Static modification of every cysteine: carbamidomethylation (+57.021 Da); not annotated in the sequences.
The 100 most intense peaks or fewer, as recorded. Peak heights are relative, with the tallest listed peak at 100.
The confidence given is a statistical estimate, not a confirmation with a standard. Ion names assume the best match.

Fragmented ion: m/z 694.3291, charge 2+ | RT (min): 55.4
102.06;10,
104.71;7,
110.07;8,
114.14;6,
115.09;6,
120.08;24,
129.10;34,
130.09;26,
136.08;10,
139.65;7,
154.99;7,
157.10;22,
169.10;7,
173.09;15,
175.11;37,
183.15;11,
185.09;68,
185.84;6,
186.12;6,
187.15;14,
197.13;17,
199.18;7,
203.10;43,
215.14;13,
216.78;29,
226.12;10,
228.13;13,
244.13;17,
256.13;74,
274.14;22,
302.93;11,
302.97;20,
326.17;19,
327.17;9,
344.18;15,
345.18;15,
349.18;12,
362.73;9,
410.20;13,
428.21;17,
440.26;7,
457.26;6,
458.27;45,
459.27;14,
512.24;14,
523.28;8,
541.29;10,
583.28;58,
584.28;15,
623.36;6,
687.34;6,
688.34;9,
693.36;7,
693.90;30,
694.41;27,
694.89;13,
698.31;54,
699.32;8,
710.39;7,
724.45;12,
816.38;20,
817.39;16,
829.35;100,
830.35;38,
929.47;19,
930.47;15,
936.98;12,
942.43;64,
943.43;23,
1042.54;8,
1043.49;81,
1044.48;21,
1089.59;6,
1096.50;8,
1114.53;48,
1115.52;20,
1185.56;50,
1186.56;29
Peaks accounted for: 349.18 [y3 +SSR], 512.24 [y4 +Y], 583.28 [y5 +A], 698.31 [y6 +N(+0.98)], 829.35 [y7 +M], 942.43 [y8 +L], 1043.49 [y9 +T], 1114.53 [y10 +A], 1185.56 [y11 +A], 203.10 [b2 +TT], 274.14 [b3 +A], 345.18 [b4 +A], 1096.50 [y10-H2O], 185.09 [b2-H2O], 256.13 [b3-H2O], 327.17 [b4-H2O], 428.21 [b5-H2O], 541.29 [b6-H2O], 175.11 [a2], 173.09 [TA internal], 187.15 [TL-CO internal], 197.13 [TL-H2O internal], 215.14 [TL internal], 226.12 [TAA-H2O internal], 244.13 [TAA internal], 136.08 [immonium Y], 584.28 [y5+i], 699.32 [y6+i], 830.35 [y7+i], 943.43 [y8+i], 1186.56 [y11+i]
Suggested sequence: TTAATLMN(+0.98)AYSSR
Reliability: secure
PTMs: deamidation on N8; Chemical formula: C57H94N16O22S; Monoisotopic mass: 1386.6449 Da; Precursor error: -0.9 ppm; Explained intensity: 60%; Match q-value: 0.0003; Source protein: Kinesin-like protein KIF11 (KIF11, P52732); Protein positions: 222-234; Precursor neutral mass: 1386.644 Da; Order not fixed by the main ion series: S11-R13

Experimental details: The sample was obtained from Homo sapiens. Sample details: strain: HEK293; material: cells; extract: FLAG immunoprecipitation. The protease used was trypsin. Instrument: Q Exactive HF, HCD.